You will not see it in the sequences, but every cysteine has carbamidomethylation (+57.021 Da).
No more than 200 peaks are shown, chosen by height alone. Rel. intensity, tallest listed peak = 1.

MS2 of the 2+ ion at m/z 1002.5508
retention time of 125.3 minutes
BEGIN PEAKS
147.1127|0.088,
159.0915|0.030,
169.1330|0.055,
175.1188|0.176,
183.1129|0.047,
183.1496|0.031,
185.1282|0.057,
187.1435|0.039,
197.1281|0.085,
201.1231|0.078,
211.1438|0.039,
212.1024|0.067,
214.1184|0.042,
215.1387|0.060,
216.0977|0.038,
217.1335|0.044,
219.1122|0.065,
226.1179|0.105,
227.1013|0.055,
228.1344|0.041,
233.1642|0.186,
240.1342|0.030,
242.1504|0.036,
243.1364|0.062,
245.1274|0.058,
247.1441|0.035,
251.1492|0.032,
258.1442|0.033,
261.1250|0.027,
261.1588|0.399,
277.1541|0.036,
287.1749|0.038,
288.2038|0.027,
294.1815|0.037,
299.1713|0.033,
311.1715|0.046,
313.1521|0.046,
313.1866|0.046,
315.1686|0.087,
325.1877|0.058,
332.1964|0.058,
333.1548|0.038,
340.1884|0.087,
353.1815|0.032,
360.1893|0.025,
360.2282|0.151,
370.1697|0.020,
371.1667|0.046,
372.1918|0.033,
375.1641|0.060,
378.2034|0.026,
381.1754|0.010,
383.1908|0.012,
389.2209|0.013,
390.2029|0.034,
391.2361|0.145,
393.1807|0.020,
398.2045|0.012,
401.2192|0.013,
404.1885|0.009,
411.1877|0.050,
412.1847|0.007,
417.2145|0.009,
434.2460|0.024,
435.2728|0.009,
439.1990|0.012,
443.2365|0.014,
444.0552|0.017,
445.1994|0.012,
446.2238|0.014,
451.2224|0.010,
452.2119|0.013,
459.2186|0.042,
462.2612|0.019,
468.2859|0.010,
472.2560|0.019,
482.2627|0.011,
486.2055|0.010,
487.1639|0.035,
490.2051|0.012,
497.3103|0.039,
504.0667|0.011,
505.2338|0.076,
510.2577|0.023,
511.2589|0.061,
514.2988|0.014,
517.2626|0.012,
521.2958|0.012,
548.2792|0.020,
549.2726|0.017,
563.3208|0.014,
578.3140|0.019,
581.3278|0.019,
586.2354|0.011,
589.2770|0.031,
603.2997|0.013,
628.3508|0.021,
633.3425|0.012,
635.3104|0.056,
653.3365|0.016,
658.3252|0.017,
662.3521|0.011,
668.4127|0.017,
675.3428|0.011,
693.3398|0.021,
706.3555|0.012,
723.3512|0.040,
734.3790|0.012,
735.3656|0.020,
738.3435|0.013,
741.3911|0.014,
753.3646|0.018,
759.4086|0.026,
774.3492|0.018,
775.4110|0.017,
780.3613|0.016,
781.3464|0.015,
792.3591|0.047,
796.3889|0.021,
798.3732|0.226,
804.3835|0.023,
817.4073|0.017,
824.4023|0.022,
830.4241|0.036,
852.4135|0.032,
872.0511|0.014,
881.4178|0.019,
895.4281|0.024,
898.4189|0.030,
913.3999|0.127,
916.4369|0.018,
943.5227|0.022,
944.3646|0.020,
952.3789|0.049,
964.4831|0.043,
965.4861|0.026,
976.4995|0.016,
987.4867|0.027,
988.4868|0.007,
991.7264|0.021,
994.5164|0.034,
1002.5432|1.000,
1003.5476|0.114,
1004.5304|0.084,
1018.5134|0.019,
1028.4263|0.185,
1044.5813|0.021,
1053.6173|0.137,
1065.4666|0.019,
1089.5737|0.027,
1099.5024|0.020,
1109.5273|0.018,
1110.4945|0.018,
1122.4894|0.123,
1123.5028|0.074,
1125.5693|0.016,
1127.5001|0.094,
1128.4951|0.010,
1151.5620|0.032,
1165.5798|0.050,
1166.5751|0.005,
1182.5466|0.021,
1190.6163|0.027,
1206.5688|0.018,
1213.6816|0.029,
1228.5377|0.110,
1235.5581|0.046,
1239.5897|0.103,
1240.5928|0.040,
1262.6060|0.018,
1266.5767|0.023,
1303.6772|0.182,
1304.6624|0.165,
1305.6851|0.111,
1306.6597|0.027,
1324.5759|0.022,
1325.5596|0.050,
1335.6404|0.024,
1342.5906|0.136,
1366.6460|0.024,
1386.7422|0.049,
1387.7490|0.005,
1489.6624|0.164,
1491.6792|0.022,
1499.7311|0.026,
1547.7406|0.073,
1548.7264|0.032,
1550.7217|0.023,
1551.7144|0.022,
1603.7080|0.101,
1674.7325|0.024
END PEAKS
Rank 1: IFVVNKPEILQCTAPFK
Est. probability: 99%
Modifications: only the fixed ones
Chemical formula: C94H150N22O24S
Error: -2.2 ppm
Matched intensity: 15%
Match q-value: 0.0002
Measured neutral mass: 2003.087 Da
Order taken from the database: I1-F2, V4-K6, P7-I9, L10-Q11, T13-A14
Explained peaks: y1 = 147.1127 | y2 = 294.1815 | y3 = 391.2361 | y5 = 563.3208 | y6 = 723.3512 | y8 = 964.4831 | y11 = 1303.6772 | b2 = 261.1588 | b3 = 360.2282 | y2-NH3 = 277.1541 | a2 = 233.1642 | y8+i = 965.4861

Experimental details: Species sampled: Schistosoma mansoni. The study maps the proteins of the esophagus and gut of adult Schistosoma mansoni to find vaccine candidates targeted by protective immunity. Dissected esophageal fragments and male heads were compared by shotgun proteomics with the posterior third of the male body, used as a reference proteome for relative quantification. The sample: material: male head; time: adult, 45 days after mouse infection; sex: male. The proteins had been digested by trypsin.